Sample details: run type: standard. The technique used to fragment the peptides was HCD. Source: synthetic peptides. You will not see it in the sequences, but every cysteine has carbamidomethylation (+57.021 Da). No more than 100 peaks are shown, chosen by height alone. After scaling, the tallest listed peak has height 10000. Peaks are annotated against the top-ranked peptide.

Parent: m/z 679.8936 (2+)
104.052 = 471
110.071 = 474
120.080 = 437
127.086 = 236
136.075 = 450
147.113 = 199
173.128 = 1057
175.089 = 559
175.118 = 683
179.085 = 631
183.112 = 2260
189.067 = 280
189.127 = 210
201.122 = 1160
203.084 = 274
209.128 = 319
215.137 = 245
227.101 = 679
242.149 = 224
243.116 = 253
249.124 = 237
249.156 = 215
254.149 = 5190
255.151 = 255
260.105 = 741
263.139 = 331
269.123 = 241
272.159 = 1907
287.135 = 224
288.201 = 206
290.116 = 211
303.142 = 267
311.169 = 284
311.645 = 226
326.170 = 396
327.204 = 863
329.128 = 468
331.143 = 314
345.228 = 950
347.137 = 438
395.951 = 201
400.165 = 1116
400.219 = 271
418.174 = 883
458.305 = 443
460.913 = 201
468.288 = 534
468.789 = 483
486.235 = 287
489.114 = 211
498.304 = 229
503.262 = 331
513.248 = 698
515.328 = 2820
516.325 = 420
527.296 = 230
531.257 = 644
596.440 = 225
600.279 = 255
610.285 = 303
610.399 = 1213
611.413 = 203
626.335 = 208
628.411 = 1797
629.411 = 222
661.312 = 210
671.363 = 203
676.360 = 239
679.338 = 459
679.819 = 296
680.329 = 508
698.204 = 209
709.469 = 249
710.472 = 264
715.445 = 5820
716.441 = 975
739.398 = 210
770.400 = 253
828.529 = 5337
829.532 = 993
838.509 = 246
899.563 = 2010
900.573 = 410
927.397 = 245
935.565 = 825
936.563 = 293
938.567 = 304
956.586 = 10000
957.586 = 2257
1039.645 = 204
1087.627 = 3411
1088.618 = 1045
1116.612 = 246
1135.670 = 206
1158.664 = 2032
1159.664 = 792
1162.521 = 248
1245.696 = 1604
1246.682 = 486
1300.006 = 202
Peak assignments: 175.118 (y_1 +R) | 288.201 (y_2 +L) | 345.228 (y_3 +G) | 458.305 (y_4 +L) | 515.328 (y_5 +G) | 628.411 (y_6 +L) | 715.445 (y_7 +S) | 828.529 (y_8 +L) | 899.563 (y_9 +A) | 956.586 (y_10 +G) | 1087.627 (y_11 +M) | 1158.664 (y_12 +A) | 1245.696 (y_13 +S) | 201.122 (b_2 +IS) | 272.159 (b_3 +A) | 531.257 (b_6 +MGA) | 498.304 (y_5-NH3) | 938.567 (y_10-H2O) | 183.112 (b_2-H2O) | 254.149 (b_3-H2O) | 513.248 (b_6-H2O) | 626.335 (b_7-H2O) | 173.128 (a_2) | 503.262 (a_6) | 175.089 (AM-CO internal) | 189.067 (MG internal) | 203.084 (AM internal) | 242.149 (GAL internal) | 260.105 (AMG internal) | 290.116 (SAM internal) | 331.143 (AMGA internal) | 347.137 (SAMG internal) | 104.052 (imm. M) | 255.151 (b_3-H2O isotope) | 629.411 (y_6 isotope) | 716.441 (y_7 isotope) | 829.532 (y_8 isotope) | 900.573 (y_9 isotope) | 957.586 (y_10 isotope) | 1159.664 (y_12 isotope)
Peptide candidates:
1) ISAMGALSLGLGLR | high, 99%
PTMs: none | Formula: C59H107N17O17S | Precursor error: -1.8 ppm | Intensity explained: 73% | Observed mass: 1357.773 Da